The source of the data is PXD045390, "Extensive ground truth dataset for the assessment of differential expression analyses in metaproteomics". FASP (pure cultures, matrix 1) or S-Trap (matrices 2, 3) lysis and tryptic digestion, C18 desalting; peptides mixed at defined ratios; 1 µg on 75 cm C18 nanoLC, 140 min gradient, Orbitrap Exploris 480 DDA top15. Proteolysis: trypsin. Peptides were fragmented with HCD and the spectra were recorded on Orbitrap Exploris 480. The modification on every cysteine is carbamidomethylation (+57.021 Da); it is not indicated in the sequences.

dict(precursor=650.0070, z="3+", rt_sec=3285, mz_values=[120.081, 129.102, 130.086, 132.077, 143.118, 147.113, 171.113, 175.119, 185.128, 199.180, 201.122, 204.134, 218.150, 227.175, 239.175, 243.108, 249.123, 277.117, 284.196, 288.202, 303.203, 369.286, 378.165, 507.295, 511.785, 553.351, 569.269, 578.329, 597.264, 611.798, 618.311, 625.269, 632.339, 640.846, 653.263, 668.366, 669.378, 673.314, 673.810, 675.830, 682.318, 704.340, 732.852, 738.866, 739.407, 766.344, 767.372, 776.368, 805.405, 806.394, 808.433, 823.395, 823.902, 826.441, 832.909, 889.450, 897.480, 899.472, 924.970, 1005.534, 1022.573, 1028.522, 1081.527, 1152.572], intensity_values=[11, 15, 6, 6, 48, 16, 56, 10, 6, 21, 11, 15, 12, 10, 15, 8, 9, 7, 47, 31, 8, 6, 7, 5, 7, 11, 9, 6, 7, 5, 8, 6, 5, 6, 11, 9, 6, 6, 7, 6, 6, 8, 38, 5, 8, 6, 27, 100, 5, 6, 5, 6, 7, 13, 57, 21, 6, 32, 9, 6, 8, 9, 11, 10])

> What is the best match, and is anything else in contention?
1. VAIISGGGAGHEPSHAGFVGK (prob. 0.99)

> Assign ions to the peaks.
147.113 -> y1+; 204.134 -> y2+; 303.203 -> y3+; 507.295 -> y5+; 578.329 -> y6+; 899.472 -> y9+; 1028.522 -> y10+; 611.798 -> y12++; 675.830 -> y14++; 704.340 -> y15++; 732.852 -> y16++; 776.368 -> y17++; 832.909 -> y18++; 889.450 -> y19++; 924.970 -> y20++; 171.113 -> b2+; 284.196 -> b3+; 129.102 -> y1-H2O+; 130.086 -> y1-NH3+; 823.902 -> y18-H2O++; 143.118 -> a2+; 185.128 -> internal AI; 199.180 -> internal II-CO; 201.122 -> internal IS; 227.175 -> internal II; 243.108 -> internal GGGA; 120.081 -> imm. F

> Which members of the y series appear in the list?
y1, y2, y3, y5, y6, y9, y10, y12, y14, y15, y16, y17, y18, y19 and y20.

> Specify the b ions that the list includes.
b2 and b3.

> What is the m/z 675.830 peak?
The m/z 675.830 peak is y14++, meaning the last 14 residues (GAGHEPSHAGFVGK), charge 2+.